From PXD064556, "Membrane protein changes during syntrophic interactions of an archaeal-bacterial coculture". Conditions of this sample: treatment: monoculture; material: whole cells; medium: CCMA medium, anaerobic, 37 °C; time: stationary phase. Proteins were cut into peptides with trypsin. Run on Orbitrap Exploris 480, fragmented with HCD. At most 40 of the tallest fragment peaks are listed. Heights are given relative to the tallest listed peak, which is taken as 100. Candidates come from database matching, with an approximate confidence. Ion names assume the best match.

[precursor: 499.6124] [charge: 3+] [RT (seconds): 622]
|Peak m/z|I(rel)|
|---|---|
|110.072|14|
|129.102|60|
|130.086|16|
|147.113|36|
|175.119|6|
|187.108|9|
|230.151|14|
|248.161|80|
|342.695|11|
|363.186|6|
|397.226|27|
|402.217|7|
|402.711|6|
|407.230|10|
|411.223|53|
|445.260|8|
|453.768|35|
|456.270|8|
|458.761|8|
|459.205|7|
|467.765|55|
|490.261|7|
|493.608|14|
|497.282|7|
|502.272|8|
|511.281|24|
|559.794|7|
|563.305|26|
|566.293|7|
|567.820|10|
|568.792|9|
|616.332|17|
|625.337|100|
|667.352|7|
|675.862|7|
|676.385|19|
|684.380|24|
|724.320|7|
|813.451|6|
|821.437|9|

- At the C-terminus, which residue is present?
  Lysine, K.

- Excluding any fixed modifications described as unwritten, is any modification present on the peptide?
  Negative.

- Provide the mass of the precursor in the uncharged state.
  The m/z less the proton mass (1.00728), all multiplied by 3, is 1495.815 Da.

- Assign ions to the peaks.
  147.113: y1, 248.161: y2, 363.186: y3, 563.305: y5, 676.385: y6, 813.451: y7, 407.230: y7++, 456.270: b4, 684.380: b6, 342.695: b6++, 821.437: b7, 411.223: b7++, 467.765: b8++, 511.281: b9++, 567.820: b10++, 625.337: b11++, 675.862: b12++, 129.102: y1-H2O, 130.086: y1-NH3, 230.151: y2-H2O, 667.352: b6-NH3, 402.217: b7-H2O++, 402.711: b7-NH3++, 458.761: b8-H2O++, 502.272: b9-H2O++, 616.332: b11-H2O++, 493.608: parent-H2O+++, 110.072: immonium H

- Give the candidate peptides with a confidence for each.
  RNGKIDHISIDTK (99%)

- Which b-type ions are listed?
  b4, b6, b7, b8, b9, b10, b11 and b12.

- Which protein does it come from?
  CBS domain Related protein (MMP0420, Q6M051, Methanococcus maripaludis), residues 243 to 255.

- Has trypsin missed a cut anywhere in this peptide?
  2 missed: after R1 and K4.

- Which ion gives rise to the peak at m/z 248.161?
  For m/z 248.161, the assignment is y2: the last 2 residues (TK), charge 1+.